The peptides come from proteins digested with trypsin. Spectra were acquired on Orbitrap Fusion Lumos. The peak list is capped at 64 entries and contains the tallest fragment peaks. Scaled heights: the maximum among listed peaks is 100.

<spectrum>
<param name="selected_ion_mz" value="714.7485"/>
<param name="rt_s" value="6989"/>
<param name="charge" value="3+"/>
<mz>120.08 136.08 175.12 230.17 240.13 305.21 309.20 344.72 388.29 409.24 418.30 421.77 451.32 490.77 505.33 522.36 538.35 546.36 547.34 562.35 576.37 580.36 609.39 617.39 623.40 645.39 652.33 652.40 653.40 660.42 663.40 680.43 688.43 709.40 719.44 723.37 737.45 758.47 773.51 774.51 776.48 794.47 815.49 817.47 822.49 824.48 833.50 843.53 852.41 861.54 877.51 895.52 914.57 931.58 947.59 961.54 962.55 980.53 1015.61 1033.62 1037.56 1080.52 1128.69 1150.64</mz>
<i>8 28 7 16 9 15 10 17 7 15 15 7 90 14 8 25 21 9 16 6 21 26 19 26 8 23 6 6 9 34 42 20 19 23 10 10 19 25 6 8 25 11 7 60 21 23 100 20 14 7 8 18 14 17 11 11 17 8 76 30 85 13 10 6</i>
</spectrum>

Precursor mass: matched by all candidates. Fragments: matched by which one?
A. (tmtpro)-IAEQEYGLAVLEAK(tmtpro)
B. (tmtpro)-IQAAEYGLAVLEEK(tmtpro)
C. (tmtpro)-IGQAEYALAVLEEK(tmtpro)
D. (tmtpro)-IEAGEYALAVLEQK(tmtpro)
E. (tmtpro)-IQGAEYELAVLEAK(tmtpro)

Best fit: B

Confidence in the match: 0.99
Fragment ions:
ion	m/z
y1	451.32
b7	1037.56
b5	817.47
immonium Y	136.08
y2	580.36
b3	617.39
y3	709.40
y4	822.49
b4	688.43
whole tag	305.21
b1	418.30
b2	546.36
b6	980.53
y2-H2O	562.35
b8	1150.64
Probably mixed in: (tmtpro)-ELLLSAIDSVNAASK(tmtpro)/3 at m/z 713.76, with y2 538.35, b2 547.34, y3 609.39, b3 660.42, y4 680.43, b4 773.51, y5 794.47, b6 931.58